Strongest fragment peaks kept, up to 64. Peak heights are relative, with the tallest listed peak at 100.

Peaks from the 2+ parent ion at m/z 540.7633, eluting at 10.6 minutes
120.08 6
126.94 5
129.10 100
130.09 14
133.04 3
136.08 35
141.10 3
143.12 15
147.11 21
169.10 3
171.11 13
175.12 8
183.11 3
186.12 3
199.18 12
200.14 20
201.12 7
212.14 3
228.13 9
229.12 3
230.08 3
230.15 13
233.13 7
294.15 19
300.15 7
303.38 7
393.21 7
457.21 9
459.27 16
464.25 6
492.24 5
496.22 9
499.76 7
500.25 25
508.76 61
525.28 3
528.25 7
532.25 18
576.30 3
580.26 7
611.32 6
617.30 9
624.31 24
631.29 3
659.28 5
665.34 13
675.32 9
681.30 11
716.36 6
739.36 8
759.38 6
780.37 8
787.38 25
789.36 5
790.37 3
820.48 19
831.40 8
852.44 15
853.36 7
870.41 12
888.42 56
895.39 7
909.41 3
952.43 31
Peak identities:
  147.11 y1 +K
  294.15 y2 +M[Oxidation]
  457.21 y3 +Y
  528.25 y4 +A
  675.32 y5 +F
  895.39 y7 +GY
  952.43 y8 +G
  186.12 b2 +KG
  624.31 b6
  787.38 b7 +Y
  129.10 y1-H2O
  130.09 y1-NH3
  230.15 y2-CH4SO
  393.21 y3-CH4SO
  464.25 y4-CH4SO
  611.32 y5-CH4SO
  831.40 y7-CH4SO
  888.42 y8-CH4SO
  169.10 b2-NH3
  870.41 b8-CH4SO
  759.38 a7
  508.76 p-CH4SO^2
  532.25 p-NH3^2
  120.08 imm. F
  136.08 imm. Y
Best candidate: KGGYFAYM[Oxidation]K - high, 99%
PTMs: oxidation on M8; Elemental formula: C51H73N11O13S; Calculated mass: 1079.5110 Da; Error: +1.0 ppm; Explained intensity: 61%; Bonds covered: 7 of 8; Precursor neutral mass: 1079.512 Da

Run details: The peptides come from proteins digested with trypsin. Precursor fragmentation: HCD.